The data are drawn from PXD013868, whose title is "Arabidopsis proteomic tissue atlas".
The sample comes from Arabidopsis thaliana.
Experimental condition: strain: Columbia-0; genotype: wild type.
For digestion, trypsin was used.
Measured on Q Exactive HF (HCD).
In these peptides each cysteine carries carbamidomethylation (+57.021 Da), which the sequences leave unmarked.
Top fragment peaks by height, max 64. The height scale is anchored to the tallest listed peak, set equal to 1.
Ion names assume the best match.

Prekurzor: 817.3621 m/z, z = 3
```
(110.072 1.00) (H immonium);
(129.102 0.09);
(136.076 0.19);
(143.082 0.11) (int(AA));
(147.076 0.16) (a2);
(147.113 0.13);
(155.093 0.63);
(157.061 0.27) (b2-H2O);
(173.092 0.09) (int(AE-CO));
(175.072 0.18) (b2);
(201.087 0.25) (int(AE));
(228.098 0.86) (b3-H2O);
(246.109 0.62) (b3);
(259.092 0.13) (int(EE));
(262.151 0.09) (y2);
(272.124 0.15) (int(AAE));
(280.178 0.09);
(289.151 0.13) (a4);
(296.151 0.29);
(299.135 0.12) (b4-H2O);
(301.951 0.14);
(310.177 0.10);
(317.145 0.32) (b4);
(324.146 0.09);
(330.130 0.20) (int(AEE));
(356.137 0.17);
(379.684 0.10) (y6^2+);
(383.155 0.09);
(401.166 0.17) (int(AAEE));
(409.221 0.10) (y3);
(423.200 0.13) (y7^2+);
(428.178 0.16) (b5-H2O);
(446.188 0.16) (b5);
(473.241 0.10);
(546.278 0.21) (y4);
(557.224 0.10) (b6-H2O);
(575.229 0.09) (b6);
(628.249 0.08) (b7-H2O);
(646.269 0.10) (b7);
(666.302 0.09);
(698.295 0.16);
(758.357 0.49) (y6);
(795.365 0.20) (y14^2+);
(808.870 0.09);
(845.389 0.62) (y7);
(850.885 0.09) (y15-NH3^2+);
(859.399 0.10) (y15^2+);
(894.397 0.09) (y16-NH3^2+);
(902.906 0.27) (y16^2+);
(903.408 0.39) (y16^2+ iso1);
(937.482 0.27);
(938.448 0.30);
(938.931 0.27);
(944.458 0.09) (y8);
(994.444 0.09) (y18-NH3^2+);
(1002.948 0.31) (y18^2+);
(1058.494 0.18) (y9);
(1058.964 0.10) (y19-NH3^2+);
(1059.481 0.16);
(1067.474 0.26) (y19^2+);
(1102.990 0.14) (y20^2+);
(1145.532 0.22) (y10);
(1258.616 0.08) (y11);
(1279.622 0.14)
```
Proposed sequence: SSAAEEASQSEDLSNVSPDHFSR - 0.99
Modifications: none | Formula: C99H152N30O43 | Calculated monoisotopic mass: 2449.0630 Da | Error: +0.6 ppm | Order taken from the database: S10-D12, P18-D19, S22-R23